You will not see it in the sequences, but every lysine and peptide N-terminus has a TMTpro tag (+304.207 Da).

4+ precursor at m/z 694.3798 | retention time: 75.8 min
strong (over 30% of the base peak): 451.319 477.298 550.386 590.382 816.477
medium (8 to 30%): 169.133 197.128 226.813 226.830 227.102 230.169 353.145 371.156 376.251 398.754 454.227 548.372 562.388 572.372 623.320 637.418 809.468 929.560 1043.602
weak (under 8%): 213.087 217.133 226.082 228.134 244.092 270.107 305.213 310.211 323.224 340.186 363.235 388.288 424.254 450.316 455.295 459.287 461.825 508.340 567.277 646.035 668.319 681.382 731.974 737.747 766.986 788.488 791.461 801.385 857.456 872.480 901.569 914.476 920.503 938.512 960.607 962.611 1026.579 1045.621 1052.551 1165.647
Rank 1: ATIPEINPDGTPVLNEDGSVK
Chance of being right: 0.99
Modified residues: only the fixed ones
Chemical formula: C109[13C]14H202N26[15N]4O41
Calculated mass: 2773.4995 Da
Precursor mass error: -3.4 ppm
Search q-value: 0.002
Taxon: Bdellovibrio bacteriovorus
Measured neutral mass: 2773.490 Da
Residues the ladder does not order: P4-E5, P8-T11, P12-L14, D17-G18
Interpreted peaks:
451.32: y1
550.39: y2
637.42: y3
809.47: y5
938.51: y6
1052.55: y7
681.38: y10^2+
376.25: b1
477.30: b2
590.38: b3
816.48: b5
929.56: b6
1043.60: b7
310.21: y3-H2O^2+
791.46: y5-H2O
920.50: y6-H2O
857.46: y14-H2O^2+
914.48: y15-H2O^2+
459.29: b2-H2O
572.37: b3-H2O
1026.58: b7-NH3
562.39: a3
901.57: a6
169.13: int PV-CO
197.13: int PV
213.09: int PD
226.08: int NE-H2O
227.10: int PE
228.13: int IN
244.09: int NE
270.11: int PDG
340.19: int IPE
371.16: int PDGT
424.25: int PVLN
454.23: int PEIN
567.28: int PDGTPV
668.32: int PVLNED
305.21: cleaved tag

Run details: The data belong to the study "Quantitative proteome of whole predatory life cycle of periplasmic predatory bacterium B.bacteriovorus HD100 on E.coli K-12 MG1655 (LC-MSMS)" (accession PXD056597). Sample from Bdellovibrio bacteriovorus HD100. The sample: strain: HD100 and K-12 MG1655; material: cell pellet; genotype: wild type; medium: Ca/HEPES buffer. Proteolysis was carried out with trypsin. Acquired on Orbitrap Fusion Lumos.